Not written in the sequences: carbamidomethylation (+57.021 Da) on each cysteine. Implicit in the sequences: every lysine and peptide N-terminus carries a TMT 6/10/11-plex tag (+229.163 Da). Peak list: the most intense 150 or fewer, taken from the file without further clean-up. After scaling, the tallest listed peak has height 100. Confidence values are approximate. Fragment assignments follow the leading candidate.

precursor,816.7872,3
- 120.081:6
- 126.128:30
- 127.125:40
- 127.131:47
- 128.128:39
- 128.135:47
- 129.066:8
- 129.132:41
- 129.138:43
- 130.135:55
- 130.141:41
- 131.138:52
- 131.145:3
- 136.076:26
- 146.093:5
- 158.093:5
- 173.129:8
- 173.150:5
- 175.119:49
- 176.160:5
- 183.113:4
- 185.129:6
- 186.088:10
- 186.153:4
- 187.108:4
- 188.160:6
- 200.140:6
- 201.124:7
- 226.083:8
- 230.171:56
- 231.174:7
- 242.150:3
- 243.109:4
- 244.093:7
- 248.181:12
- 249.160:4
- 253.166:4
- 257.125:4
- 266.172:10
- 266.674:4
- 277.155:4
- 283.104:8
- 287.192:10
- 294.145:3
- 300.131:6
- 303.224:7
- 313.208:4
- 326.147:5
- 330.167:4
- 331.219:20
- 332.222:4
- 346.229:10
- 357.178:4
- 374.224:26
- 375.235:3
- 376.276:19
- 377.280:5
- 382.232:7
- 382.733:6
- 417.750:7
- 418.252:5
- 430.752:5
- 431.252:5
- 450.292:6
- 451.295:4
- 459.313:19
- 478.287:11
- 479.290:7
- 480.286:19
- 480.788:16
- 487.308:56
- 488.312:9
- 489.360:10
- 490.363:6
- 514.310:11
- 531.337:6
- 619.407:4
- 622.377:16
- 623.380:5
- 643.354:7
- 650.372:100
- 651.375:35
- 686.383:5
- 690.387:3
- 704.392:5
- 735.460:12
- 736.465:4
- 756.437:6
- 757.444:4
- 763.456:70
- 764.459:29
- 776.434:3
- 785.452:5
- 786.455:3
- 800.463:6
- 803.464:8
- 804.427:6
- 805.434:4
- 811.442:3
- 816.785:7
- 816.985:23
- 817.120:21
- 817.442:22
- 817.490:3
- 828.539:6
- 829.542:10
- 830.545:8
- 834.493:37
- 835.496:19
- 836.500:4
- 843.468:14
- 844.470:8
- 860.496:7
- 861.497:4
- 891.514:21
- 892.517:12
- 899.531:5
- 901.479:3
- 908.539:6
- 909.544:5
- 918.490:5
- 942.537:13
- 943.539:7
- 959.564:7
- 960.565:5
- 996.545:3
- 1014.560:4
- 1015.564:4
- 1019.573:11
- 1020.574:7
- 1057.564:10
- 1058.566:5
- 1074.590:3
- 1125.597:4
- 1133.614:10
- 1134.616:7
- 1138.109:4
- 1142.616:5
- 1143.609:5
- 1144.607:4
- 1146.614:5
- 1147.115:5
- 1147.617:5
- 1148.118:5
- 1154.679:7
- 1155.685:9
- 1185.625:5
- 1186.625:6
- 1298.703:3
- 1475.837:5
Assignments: 126.13 reporter ion; 127.13 reporter ion; 127.13 reporter ion; 128.13 reporter ion; 128.14 reporter ion; 129.07 internal-AG; 129.13 reporter ion; 129.14 reporter ion; 130.14 reporter ion; 130.14 reporter ion; 131.14 reporter ion; 131.15 reporter ion; 136.08 immonium Y; 158.09 y1-NH3; 173.13 internal-SI-CO; 175.12 y1; 183.11 internal-SI-H2O; 185.13 internal-LA; 186.09 internal-GQ; 187.11 internal-VS; 201.12 internal-SI; 230.17 tag ion; 231.17 tag ion+i; 242.15 internal-LQ; 243.11 internal-QN; 244.09 internal-QD; 249.16 internal-IY-CO; 257.13 internal-AGQ; 266.17 y4²⁺; 266.67 y4²⁺+i; 277.16 internal-IY; 287.19 b1; 300.13 internal-GQN; 313.21 y2-H2O; 330.17 internal-SLE; 331.22 y2; 332.22 y2+i; 346.23 a2; 357.18 internal-LQD; 374.22 b2; 430.75 y7²⁺; 431.25 y7²⁺+i; 459.31 a3; 480.29 y8²⁺; 480.79 y8²⁺+i; 487.31 b3; 488.31 b3+i; 514.31 y4-NH3; 531.34 y4; 622.38 a4; 623.38 a4+i; 643.35 y5-NH3; 650.37 b4; 651.38 b4+i; 735.46 a5; 736.47 a5+i; 756.44 y6-NH3; 757.44 y6-NH3+i; 763.46 b5; 764.46 b5+i; 816.79 prec³⁺; 834.49 b6; 835.50 b6+i; 836.50 b6+2i; 843.47 y7-NH3; 844.47 y7-NH3+i; 860.50 y7; 861.50 y7+i; 891.51 b7; 892.52 b7+i; 942.54 y8-NH3; 943.54 y8-NH3+i; 959.56 y8; 960.57 y8+i; 1019.57 b8; 1020.57 b8+i; 1057.56 y9-NH3; 1058.57 y9-NH3+i; 1074.59 y9; 1133.61 b9; 1134.62 b9+i; 1185.63 y10-NH3; 1186.63 y10-NH3+i; 1298.70 y11-NH3
ID: GSIYLAGQNLQDVSLESLRR
Reliability: 0.99
Mods: only the fixed ones
Calculated mass: 2447.3335 Da
Error: +2.5 ppm
Bond coverage: 15 of 19
Source protein: Iron-sulfur clusters transporter ABCB7, mitochondrial (Abcb7, Q61102)

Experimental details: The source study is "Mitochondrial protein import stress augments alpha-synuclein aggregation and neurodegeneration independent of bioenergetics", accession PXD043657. The sample is from Mus musculus. Sample details: material: spinal cord, Triton X-100 insoluble fraction; extract: 0.5% Triton X-100 insoluble fraction. Proteins were proteolysed with trypsin. Which instrument? Orbitrap Fusion Lumos.